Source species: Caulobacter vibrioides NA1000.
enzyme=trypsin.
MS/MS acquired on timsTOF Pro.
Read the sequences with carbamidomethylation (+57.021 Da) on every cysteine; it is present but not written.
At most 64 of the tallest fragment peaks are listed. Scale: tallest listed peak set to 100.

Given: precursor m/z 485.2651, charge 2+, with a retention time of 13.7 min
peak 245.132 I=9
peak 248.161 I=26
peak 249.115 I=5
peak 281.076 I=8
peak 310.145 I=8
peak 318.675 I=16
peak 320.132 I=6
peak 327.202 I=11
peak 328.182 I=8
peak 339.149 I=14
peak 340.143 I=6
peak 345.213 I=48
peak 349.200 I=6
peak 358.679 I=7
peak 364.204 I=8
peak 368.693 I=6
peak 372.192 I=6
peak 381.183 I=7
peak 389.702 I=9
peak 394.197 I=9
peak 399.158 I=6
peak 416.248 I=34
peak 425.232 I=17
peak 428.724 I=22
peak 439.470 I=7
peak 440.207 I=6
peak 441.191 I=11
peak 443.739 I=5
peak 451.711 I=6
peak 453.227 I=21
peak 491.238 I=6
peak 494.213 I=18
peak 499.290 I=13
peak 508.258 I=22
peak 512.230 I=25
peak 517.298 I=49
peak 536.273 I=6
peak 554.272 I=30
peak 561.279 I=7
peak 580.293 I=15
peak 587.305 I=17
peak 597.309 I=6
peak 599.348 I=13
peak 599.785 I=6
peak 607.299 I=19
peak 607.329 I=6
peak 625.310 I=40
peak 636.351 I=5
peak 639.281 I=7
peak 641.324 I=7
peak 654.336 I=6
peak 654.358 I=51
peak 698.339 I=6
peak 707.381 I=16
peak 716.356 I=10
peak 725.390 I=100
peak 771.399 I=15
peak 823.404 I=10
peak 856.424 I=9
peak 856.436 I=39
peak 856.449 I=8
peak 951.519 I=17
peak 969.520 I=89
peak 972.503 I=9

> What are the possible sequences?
{"LMAHTAPTK": "99%"}

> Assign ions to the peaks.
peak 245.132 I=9 [b2]
peak 248.161 I=26 [y2]
peak 249.115 I=5 [?]
peak 281.076 I=8 [?]
peak 310.145 I=8 [?]
peak 318.675 I=16 [y6-H2O++]
peak 320.132 I=6 [?]
peak 327.202 I=11 [y3-H2O]
peak 328.182 I=8 [y3-NH3]
peak 339.149 I=14 [?]
peak 340.143 I=6 [int(MAH)]
peak 345.213 I=48 [y3]
peak 349.200 I=6 [?]
peak 358.679 I=7 [?]
peak 364.204 I=8 [?]
peak 368.693 I=6 [?]
peak 372.192 I=6 [?]
peak 381.183 I=7 [?]
peak 389.702 I=9 [?]
peak 394.197 I=9 [?]
peak 399.158 I=6 [?]
peak 416.248 I=34 [y4]
peak 425.232 I=17 [a4]
peak 428.724 I=22 [y8++]
peak 439.470 I=7 [?]
peak 440.207 I=6 [?]
peak 441.191 I=11 [int(MAHT)]
peak 443.739 I=5 [?]
peak 451.711 I=6 [?]
peak 453.227 I=21 [b4]
peak 491.238 I=6 [?]
peak 494.213 I=18 [?]
peak 499.290 I=13 [y5-H2O]
peak 508.258 I=22 [?]
peak 512.230 I=25 [?]
peak 517.298 I=49 [y5]
peak 536.273 I=6 [b5-H2O]
peak 554.272 I=30 [b5]
peak 561.279 I=7 [?]
peak 580.293 I=15 [?]
peak 587.305 I=17 [?]
peak 597.309 I=6 [?]
peak 599.348 I=13 [?]
peak 599.785 I=6 [?]
peak 607.299 I=19 [b6-H2O]
peak 607.329 I=6 [?]
peak 625.310 I=40 [b6]
peak 636.351 I=5 [y6-H2O]
peak 639.281 I=7 [?]
peak 641.324 I=7 [?]
peak 654.336 I=6 [?]
peak 654.358 I=51 [y6]
peak 698.339 I=6 [?]
peak 707.381 I=16 [y7-H2O]
peak 716.356 I=10 [?]
peak 725.390 I=100 [y7]
peak 771.399 I=15 [?]
peak 823.404 I=10 [b8]
peak 856.424 I=9 [?]
peak 856.436 I=39 [y8]
peak 856.449 I=8 [?]
peak 951.519 I=17 [?]
peak 969.520 I=89 [precursor]
peak 972.503 I=9 [?]

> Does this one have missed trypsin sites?
No, none.

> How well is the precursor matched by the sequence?
m/z calculated: 485.2629. Resulting error: +4.4 ppm.

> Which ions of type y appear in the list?
y2, y3, y4, y5, y6, y7 and y8.

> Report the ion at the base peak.
The signal at m/z 725.390 is annotated y7: the last 7 residues (AHTAPTK), charge 1+.